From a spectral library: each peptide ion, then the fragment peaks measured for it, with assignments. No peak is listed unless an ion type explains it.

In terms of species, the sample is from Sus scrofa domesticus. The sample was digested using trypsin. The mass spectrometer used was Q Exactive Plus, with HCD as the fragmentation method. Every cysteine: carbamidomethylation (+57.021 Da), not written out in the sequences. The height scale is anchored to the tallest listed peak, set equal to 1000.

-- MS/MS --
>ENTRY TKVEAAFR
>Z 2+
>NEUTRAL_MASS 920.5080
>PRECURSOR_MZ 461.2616
|| Product m/z || Rel. Int. || Annotation ||
|| 102.055 || 30 || immonium E ||
|| 120.081 || 66 || immonium F ||
|| 173.092 || 33 || EA-CO internal ||
|| 175.118 || 171 || y1 ||
|| 201.087 || 29 || EA internal ||
|| 212.139 || 89 || b2-H2O ||
|| 230.149 || 259 || b2 ||
|| 305.160 || 44 || y2-NH3 ||
|| 311.207 || 49 || b3-H2O ||
|| 322.187 || 36 || y2 ||
|| 329.218 || 110 || b3 ||
|| 376.197 || 29 || y3-NH3 ||
|| 393.224 || 44 || y3 ||
|| 410.737 || 76 || y7^2+ ||
|| 464.260 || 178 || y4 ||
|| 575.292 || 34 || y5-H2O ||
|| 593.303 || 517 || y5 ||
|| 692.372 || 1000 || y6 ||
Assignment confidence: high

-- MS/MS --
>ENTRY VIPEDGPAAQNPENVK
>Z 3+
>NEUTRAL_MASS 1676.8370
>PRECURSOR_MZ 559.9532
|| Product m/z || Rel. Int. || Annotation ||
|| 101.071 || 310 || immonium Q ||
|| 129.102 || 484 || y1-H2O ||
|| 130.086 || 83 || y1-NH3 ||
|| 147.113 || 289 || y1 ||
|| 185.164 || 1000 || a2 ||
|| 213.159 || 370 || b2 ||
|| 246.181 || 89 || y2 ||
|| 293.663 || 469 || y5^2+ ||
|| 323.134 || 86 || NPE-H2O internal ||
|| 341.145 || 265 || NPE internal ||
|| 342.129 || 275 || PED internal ||
|| 360.224 || 183 || y3 ||
|| 399.151 || 235 || PEDG internal ||
|| 405.708 || 85 || y7-H2O^2+ ||
|| 440.211 || 97 || PENV internal ||
|| 489.265 || 118 || y4 ||
|| 567.237 || 592 || PEDGPA internal ||
|| 586.318 || 792 || y5 ||
|| 700.361 || 441 || y6 ||
|| 811.391 || 132 || y7-NH3 ||
|| 828.414 || 121 || y7 ||
|| 899.448 || 200 || y8 ||
|| 1067.547 || 96 || y10 ||
|| 1239.589 || 121 || y12 ||
Assignment confidence: high

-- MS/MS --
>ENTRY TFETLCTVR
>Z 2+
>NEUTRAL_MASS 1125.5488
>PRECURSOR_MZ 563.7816
|| Product m/z || Rel. Int. || Annotation ||
|| 120.081 || 150 || immonium F ||
|| 175.119 || 131 || y1 ||
|| 201.123 || 15 || TV internal ||
|| 203.103 || 16 || ET-CO internal ||
|| 213.087 || 26 || ET-H2O internal ||
|| 221.128 || 1000 || a2 ||
|| 231.097 || 16 || ET internal ||
|| 231.113 || 18 || b2-H2O ||
|| 249.123 || 240 || b2 ||
|| 274.187 || 19 || y2 ||
|| 277.118 || 44 || FE internal ||
|| 360.154 || 20 || b3-H2O ||
|| 375.236 || 38 || y3 ||
|| 378.166 || 22 || b3 ||
|| 518.240 || 15 || y4-NH3 ||
|| 535.265 || 121 || y4 ||
|| 648.349 || 115 || y5 ||
|| 749.396 || 353 || y6 ||
|| 860.428 || 95 || y7-H2O ||
|| 878.438 || 656 || y7 ||
|| 1025.502 || 35 || y8 ||
Assignment confidence: high